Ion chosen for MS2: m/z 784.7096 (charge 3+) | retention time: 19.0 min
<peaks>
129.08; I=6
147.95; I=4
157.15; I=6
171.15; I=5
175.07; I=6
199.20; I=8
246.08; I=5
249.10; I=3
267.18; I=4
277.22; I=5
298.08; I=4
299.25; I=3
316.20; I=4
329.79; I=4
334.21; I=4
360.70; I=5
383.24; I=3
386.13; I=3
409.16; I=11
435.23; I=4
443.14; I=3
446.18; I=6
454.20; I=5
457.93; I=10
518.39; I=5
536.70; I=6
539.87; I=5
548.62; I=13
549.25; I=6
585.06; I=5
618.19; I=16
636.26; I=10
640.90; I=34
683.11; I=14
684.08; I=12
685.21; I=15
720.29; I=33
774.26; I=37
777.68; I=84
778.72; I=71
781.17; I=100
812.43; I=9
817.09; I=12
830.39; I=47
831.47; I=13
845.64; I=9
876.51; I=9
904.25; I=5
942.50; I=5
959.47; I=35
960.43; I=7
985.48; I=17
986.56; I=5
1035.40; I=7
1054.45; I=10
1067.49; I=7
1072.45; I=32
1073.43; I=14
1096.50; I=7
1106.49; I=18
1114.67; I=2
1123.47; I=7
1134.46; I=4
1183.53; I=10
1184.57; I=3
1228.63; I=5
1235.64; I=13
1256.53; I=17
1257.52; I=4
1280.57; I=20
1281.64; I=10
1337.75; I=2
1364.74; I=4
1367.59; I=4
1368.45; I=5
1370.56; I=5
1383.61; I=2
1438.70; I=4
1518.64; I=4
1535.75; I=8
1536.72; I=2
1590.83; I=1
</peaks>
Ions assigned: 175.07 [y1], 246.08 [y2], 383.24 [y3], 454.20 [y4], 830.39 [y8], 959.47 [y9], 1096.50 [y10], 548.62 [y10^2+], 1183.53 [y11], 1280.57 [y12], 640.90 [y12^2+], 1367.59 [y13], 1438.70 [y14], 1535.75 [y15], 817.09 [y16^2+], 845.64 [y17^2+], 386.13 [b4], 549.25 [b5], 720.29 [b7], 360.70 [b7^2+], 409.16 [b8^2+], 457.93 [b9^2+], 985.48 [b10], 1072.45 [b11], 536.70 [b11^2+], 1256.53 [b13], 876.51 [b18^2+], 157.15 [y1-H2O], 942.50 [y9-NH3], 1518.64 [y15-NH3], 298.08 [b3-NH3], 129.08 [a1], 812.43 [b16^2+ or y8-H2O], 1054.45 [b11-H2O or b21^2+], 831.47 [y8 13C], 960.43 [y9 13C], 986.56 [b10 13C], 1073.43 [b11 13C], 1184.57 [y11 13C], 1257.52 [b13 13C], 1281.64 [y12 13C], 1536.72 [y15 13C]
Peptide call: RSAAYNGPPASPSHETGAFAHAR (near certain, 99%)
Theoretical neutral mass: 2351.1155 Da
Explained intensity: 48%
Bond coverage: 17 of 22
Source protein: Serine/threonine-protein kinase MARK1 (Mark1, Q8VHJ5)
Protein positions: 623-645
Precursor neutral mass: 2351.107 Da
Order taken from the database: R1-A4, T16-A18

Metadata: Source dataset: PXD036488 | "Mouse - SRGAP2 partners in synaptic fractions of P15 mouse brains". Derived from Mus musculus. Sample details: strain: Swiss; material: brain synaptic membrane fraction; time: postnatal day 15; extract: co-immunoprecipitation, on-bead tryptic digest. Digestion of the proteins employed trypsin. Instrument = Orbitrap Fusion; fragmentation = HCD. MS2 resolution: low (0.5 m/z tolerance).